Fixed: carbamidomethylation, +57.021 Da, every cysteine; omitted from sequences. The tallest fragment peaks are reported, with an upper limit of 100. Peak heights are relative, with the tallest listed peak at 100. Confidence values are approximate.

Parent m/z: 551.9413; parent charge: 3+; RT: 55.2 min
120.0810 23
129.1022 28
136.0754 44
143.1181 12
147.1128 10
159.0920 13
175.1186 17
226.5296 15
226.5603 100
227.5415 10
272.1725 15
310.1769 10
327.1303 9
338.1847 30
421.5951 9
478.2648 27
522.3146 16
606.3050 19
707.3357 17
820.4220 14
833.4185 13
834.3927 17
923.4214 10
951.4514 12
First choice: GKWYAPMIDNPAYK
Posterior probability: 99%
Formula: C78H112N18O20S
Calculated mass: 1652.8021 Da
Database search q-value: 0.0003
Protein: Calnexin (FOMPIDRAFT_1040529, S8FQB4)
Neutral mass: 1652.802 Da
Fragment ions:
136.0754  Y immonium
129.1022  y1-H2O
478.2648  y4
606.3050  b5
707.3357  y6
834.3927  b7
820.4220  y7
159.0920  W immonium
951.4514  y8
147.1128  y1
310.1769  y2
327.1303  int(DNP)

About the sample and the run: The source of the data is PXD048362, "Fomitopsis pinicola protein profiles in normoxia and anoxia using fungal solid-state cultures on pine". This sample is of Fomitopsis pinicola origin. The protein sample was treated with trypsin for digestion. The mass spectrometer used for acquisition was Orbitrap Exploris 480.